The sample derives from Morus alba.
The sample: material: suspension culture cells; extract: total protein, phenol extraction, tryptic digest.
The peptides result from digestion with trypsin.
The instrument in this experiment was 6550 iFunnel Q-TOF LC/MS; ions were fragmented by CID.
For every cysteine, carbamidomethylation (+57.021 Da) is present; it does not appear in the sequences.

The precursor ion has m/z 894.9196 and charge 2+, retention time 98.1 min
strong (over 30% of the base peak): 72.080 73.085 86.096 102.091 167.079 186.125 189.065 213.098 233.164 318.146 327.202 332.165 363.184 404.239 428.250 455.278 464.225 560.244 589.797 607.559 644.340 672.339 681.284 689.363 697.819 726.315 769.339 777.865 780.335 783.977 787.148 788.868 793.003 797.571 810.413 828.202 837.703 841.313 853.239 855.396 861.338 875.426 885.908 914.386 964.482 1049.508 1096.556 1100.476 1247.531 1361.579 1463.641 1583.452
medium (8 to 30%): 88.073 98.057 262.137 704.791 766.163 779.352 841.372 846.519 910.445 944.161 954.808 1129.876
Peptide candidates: {"NVLTNFWGMDFTTDK": "near certain, 99%"}
Calculated monoisotopic mass: 1787.8189 Da; Precursor mass error: +3.2 ppm; Matched intensity: 38%; Cleavages seen: 9 of 14; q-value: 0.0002; Precursor neutral mass: 1787.825 Da
Matched peaks: {"72.08": "imm V", "86.10": "imm L/I", "186.13": "a2", "262.14": "y2", "327.20": "b3", "363.18": "y3", "428.25": "b4", "464.23": "y4", "672.34": "b6-NH3", "681.28": "y11²⁺", "689.36": "b6", "726.32": "y6", "779.35": "y13-H2O²⁺", "875.43": "b7", "885.91": "p-H2O²⁺", "914.39": "y8", "1100.48": "y9", "1247.53": "y10", "1361.58": "y11"}